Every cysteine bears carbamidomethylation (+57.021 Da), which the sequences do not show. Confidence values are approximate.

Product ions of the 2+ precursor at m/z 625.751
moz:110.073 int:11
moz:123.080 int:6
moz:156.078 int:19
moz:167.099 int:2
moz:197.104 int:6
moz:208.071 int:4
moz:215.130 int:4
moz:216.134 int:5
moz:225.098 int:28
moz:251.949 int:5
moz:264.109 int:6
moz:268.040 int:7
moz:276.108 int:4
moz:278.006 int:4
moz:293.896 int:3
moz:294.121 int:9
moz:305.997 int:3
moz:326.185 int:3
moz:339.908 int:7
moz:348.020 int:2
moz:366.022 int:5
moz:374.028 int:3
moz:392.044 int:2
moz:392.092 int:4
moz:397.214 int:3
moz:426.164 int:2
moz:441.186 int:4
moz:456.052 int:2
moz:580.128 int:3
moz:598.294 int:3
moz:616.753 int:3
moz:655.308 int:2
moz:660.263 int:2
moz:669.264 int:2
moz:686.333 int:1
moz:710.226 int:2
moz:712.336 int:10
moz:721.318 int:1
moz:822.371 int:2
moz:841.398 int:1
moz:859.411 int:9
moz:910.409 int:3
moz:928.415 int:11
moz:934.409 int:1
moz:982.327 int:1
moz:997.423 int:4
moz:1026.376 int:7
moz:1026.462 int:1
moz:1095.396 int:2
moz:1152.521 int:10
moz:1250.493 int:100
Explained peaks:
immonium H 110.07
y1 156.08
a2 197.10
b2 225.10
b3-98 294.12
y3 326.19
b3 392.09
y4 397.21
b4-98 441.19
y7 598.29
precursor-18^2 616.75
y8 655.31
b8-98 669.26
b7 710.23
y9 712.34
y10-18 841.40
y10 859.41
y11-98 928.42
b11 982.33
precursor 1250.49
Candidate: SHS[+79.9663]FGGGGSAGLH
Reliability: 0.99
Modified residues: phosphorylation on S3 | Calculated mass: 1249.4877 Da | Share of listed intensity explained: 66% | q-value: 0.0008 | Neutral mass: 1249.487 Da | Cleavage: one end was not made by the enzyme | Order not shown by the fragments: S1-H2, G8-S9

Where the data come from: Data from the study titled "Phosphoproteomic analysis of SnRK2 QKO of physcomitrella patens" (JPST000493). The digestion used trypsin. Run on TripleTOF 5600.